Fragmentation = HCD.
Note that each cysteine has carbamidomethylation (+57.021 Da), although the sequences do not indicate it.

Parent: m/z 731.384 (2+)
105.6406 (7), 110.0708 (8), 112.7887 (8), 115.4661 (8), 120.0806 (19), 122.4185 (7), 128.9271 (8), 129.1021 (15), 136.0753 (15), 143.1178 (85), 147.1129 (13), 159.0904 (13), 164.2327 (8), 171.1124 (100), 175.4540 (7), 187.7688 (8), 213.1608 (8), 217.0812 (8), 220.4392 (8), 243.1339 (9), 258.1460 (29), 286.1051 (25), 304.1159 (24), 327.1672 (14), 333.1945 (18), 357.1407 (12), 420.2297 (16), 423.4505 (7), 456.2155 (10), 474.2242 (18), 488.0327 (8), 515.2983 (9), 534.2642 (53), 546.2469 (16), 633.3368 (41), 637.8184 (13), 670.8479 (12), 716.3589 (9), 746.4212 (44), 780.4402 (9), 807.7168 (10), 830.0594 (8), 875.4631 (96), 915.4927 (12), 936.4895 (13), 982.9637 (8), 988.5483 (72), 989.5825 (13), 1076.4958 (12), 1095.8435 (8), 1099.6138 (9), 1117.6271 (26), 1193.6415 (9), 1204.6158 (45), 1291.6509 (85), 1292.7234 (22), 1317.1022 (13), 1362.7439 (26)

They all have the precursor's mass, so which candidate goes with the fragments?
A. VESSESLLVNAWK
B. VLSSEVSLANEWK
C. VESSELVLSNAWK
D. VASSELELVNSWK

Selected: D, VASSELELVNSWK. The b and y ions that match come to 2 for A, 3 for B, 2 for C and 14 for D.

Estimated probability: 99%
Peak identities: 129.1021 = y1-H2O; 143.1178 = a2; 147.1129 = y1; 159.0904 = imm. W; 171.1124 = b2; 213.1608 = int(LV); 217.0812 = int(SE); 243.1339 = int(EL); 258.1460 = b3; 286.1051 = int(SSE-H2O); 304.1159 = int(SSE); 327.1672 = b4-H2O; 333.1945 = y2; 420.2297 = y3; 456.2155 = b5-H2O; 474.2242 = b5; 534.2642 = y4; 633.3368 = y5; 637.8184 = y11-NH3++; 716.3589 = b7; 746.4212 = y6; 875.4631 = y7; 988.5483 = y8; 1204.6158 = y10; 1291.6509 = y11